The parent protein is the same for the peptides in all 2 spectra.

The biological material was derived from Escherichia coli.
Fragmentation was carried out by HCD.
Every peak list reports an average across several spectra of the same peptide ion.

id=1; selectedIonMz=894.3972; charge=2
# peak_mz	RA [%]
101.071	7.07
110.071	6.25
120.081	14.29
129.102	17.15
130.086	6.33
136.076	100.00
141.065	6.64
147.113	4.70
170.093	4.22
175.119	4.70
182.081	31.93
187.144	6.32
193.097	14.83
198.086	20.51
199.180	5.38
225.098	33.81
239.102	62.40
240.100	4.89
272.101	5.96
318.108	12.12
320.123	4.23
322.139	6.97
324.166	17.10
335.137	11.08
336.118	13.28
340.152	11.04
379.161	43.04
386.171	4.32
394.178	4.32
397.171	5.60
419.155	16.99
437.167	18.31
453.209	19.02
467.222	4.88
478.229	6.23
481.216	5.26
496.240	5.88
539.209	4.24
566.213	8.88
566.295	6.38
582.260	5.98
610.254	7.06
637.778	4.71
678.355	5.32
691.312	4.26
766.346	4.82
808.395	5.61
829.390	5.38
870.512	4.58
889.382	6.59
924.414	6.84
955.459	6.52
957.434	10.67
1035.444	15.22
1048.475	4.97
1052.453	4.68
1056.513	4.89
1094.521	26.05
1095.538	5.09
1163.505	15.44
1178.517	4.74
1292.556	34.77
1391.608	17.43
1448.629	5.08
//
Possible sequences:
1. DGYTFVSHQQEVGTGY - 0.99
Marked peaks: 101.07 = imm(Q); 110.07 = imm(H); 120.08 = imm(F); 136.08 = imm(Y); 182.08 = y1; 225.10 = internal-SH; 239.10 = y2; 318.11 = b3-H2O; 322.14 = y3-H2O; 324.17 = internal-VSH; 336.12 = b3; 340.15 = y3; 379.16 = y4-H2O; 386.17 = internal-QQE; 394.18 = internal-HQQ; 397.17 = y4; 419.16 = b4-H2O; 437.17 = b4; 478.23 = y5-H2O; 481.22 = internal-SHQQ; 496.24 = y5; 582.26 = b10++; 637.78 = b11-H2O++; 766.35 = b14-H2O++; 889.38 = b8-H2O; 1035.44 = b9; 1163.51 = b10; 1292.56 = b11; 1391.61 = b12; 1448.63 = b13

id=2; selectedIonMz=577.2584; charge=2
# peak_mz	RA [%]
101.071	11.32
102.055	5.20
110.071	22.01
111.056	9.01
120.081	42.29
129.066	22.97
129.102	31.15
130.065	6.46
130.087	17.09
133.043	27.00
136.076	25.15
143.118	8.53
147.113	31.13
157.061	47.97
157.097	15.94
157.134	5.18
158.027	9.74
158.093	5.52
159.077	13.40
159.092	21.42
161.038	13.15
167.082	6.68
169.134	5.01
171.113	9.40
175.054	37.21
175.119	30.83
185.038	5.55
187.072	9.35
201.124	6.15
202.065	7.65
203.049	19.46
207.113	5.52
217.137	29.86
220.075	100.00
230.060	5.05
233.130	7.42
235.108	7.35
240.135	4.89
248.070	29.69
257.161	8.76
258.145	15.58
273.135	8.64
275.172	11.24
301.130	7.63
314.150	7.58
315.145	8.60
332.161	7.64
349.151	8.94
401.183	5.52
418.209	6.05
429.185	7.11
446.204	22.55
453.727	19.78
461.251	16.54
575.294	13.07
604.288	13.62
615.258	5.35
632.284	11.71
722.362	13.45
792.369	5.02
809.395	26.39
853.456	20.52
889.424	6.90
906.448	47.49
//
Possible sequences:
1. C[+57.0215]SPSFNWQK - 0.99
Marked peaks: 101.07 = imm(Q); 120.08 = imm(F); 129.10 = y1-H2O; 130.09 = y1-NH3; 133.04 = a1; 147.11 = y1; 159.09 = imm(W); 207.11 = internal-SF-CO; 220.08 = a2; 230.06 = b2-H2O; 235.11 = internal-SF; 248.07 = b2; 257.16 = y2-H2O; 258.15 = y2-NH3; 273.14 = internal-NW-CO; 275.17 = y2; 301.13 = internal-NW; 314.15 = internal-PSF-H2O; 315.15 = internal-WQ; 332.16 = internal-PSF; 349.15 = internal-SFN; 429.19 = internal-NWQ; 446.20 = internal-PSFN; 453.73 = y7++; 461.25 = y3; 575.29 = y4; 632.28 = internal-PSFNW; 722.36 = y5; 792.37 = y6-NH3; 809.40 = y6; 889.42 = y7-NH3; 906.45 = y7

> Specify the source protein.
Isocitrate lyase (aceA, P0A9G6).

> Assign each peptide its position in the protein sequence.
CSPSFNWQK (318-326), DGYTFVSHQQEVGTGY (392-407).

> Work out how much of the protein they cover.
covered=25; length=434 residues; coverage=6%